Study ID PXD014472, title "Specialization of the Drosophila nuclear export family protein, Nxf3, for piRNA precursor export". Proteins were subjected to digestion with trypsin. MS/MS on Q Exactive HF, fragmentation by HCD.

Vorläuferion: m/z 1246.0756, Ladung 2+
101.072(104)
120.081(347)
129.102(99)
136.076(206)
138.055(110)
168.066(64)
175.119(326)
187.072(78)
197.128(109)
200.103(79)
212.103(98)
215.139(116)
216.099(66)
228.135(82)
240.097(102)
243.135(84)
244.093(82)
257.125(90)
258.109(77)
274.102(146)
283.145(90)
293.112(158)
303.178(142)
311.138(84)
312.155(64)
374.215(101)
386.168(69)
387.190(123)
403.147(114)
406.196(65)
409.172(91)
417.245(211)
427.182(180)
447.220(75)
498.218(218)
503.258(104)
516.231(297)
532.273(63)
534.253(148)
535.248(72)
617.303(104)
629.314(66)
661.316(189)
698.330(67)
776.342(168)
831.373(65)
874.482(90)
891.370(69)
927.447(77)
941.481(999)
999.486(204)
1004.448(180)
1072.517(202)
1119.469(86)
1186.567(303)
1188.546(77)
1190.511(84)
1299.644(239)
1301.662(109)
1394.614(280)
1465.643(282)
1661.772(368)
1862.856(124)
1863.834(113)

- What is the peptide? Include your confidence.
  * EISDAISNPVAFGADLDDEDLER, secure, 99%

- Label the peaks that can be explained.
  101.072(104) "unassigned"
120.081(347) "F immonium"
129.102(99) "unassigned"
136.076(206) "unassigned"
138.055(110) "unassigned"
168.066(64) "unassigned"
175.119(326) "y1+"
187.072(78) "int. DA"
197.128(109) "int. PV"
200.103(79) "unassigned"
212.103(98) "int. NP"
215.139(116) "a2+"
216.099(66) "unassigned"
228.135(82) "unassigned"
240.097(102) "unassigned"
243.135(84) "b2+"
244.093(82) "int. GAD"
257.125(90) "unassigned"
258.109(77) "unassigned"
274.102(146) "int. SDA"
283.145(90) "unassigned"
293.112(158) "unassigned"
303.178(142) "unassigned"
311.138(84) "unassigned"
312.155(64) "b3-H2O+"
374.215(101) "unassigned"
386.168(69) "unassigned"
387.190(123) "int. ISDA"
403.147(114) "unassigned"
406.196(65) "unassigned"
409.172(91) "unassigned"
417.245(211) "y3+"
427.182(180) "b4-H2O+"
447.220(75) "unassigned"
498.218(218) "b5-H2O+"
503.258(104) "unassigned"
516.231(297) "b5+"
532.273(63) "y4+"
534.253(148) "unassigned"
535.248(72) "unassigned"
617.303(104) "unassigned"
629.314(66) "b6+"
661.316(189) "y5+"
698.330(67) "b7-H2O+"
776.342(168) "y6+"
831.373(65) "y15++"
874.482(90) "unassigned"
891.370(69) "y7+"
927.447(77) "b9+"
941.481(999) "unassigned"
999.486(204) "unassigned"
1004.448(180) "y8+"
1072.517(202) "unassigned"
1119.469(86) "y9+"
1186.567(303) "unassigned"
1188.546(77) "unassigned"
1190.511(84) "y10+"
1299.644(239) "unassigned"
1301.662(109) "unassigned"
1394.614(280) "y12+"
1465.643(282) "y13+"
1661.772(368) "y15+"
1862.856(124) "y17+"
1863.834(113) "unassigned"

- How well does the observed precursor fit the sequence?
  Calculated m/z 1246.0772 implies an error of -1.3 ppm.